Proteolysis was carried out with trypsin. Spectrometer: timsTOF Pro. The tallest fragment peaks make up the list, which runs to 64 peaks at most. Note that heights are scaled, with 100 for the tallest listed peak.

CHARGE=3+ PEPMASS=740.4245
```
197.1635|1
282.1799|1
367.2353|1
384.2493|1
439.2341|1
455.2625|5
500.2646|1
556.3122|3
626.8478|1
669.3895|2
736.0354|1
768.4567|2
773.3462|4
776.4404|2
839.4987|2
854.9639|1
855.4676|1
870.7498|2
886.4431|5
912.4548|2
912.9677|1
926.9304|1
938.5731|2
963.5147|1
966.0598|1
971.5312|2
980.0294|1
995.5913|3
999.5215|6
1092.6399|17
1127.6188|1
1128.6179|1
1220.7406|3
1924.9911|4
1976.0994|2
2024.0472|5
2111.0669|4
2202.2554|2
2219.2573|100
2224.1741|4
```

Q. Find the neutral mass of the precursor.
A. 2218.252 Da, the result of (m/z minus 1.00728) times 3.

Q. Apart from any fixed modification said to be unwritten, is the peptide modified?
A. No, nothing to report.

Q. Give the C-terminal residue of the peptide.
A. K, lysine.

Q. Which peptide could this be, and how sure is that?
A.
- IRDWSDLIKPGVAVITPNPK [0.99]

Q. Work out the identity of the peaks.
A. 455.2625 [y4]; 556.3122 [y5]; 669.3895 [y6]; 768.4567 [y7]; 839.4987 [y8]; 938.5731 [y9]; 995.5913 [y10]; 1092.6399 [y11]; 1220.7406 [y12]; 773.3462 [b6]; 886.4431 [b7]; 999.5215 [b8]; 500.2646 [b8++]; 1127.6188 [b9]; 1976.0994 [b18]; 980.0294 [b18-NH3++]; 971.5312 [a8]; 2219.2573 [p]; 1128.6179 [b9 13C]

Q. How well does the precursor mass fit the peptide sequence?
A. Taking 740.4231 as the calculated m/z, the error equals +1.9 ppm.